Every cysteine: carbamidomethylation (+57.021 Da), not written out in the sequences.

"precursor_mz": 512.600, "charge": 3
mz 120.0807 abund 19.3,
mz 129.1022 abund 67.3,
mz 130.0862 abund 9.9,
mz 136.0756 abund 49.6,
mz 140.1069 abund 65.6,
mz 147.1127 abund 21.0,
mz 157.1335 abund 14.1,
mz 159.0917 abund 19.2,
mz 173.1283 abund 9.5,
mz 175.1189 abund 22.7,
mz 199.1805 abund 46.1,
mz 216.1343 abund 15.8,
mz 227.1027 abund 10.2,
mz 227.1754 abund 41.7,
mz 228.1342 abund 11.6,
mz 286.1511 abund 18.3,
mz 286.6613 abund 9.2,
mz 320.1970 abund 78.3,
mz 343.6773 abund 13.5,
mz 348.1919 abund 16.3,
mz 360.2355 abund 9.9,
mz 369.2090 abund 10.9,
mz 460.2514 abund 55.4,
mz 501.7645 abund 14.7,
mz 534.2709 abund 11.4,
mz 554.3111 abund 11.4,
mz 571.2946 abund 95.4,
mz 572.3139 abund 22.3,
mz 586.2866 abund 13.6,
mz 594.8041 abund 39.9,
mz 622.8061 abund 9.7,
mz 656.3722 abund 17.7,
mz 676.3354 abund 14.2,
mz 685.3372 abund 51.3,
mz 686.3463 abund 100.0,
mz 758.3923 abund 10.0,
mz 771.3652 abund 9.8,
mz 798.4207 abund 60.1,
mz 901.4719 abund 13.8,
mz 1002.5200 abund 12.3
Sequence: K(+56.03)YWTSKPEPSTR
ID confidence: strong, 85%
Monoisotopic mass: 1534.7780 Da
Backbone bonds with an ion: 7 of 11
Precursor neutral mass: 1534.778 Da
Peaks accounted for: y1 +R = 175.1189, y4 +PST = 460.2514, y6 +PE = 686.3463, y6²⁺ = 343.6773, y8 +SK = 901.4719, y9 +T = 1002.5200, y9²⁺ = 501.7645, y10²⁺ +W = 594.8041, y11²⁺ +Y = 676.3354, b2 +K(+56.03)Y = 348.1919, b3 +W = 534.2709, y10-NH3²⁺ = 586.2866, a1 = 157.1335, a2 = 320.1970, int(SK) = 216.1343, int(PE) = 227.1027, imm. Y = 136.0756, imm. W = 159.0917

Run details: The study's record names Escherichia coli and Homo sapiens. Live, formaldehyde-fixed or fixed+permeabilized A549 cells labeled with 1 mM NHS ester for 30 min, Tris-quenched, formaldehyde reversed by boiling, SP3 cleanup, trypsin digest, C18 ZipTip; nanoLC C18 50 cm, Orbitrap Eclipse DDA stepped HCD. Conditions of this sample: strain: A549; material: cells; treatment: 4% formaldehyde fixation; dose: 1 mM labeling reagent; time: 30 min labeling; medium: Ham's F-12K with 10% FBS. Enzymatic digestion was performed using trypsin. Fragmentation by HCD; spectra measured on Orbitrap Eclipse.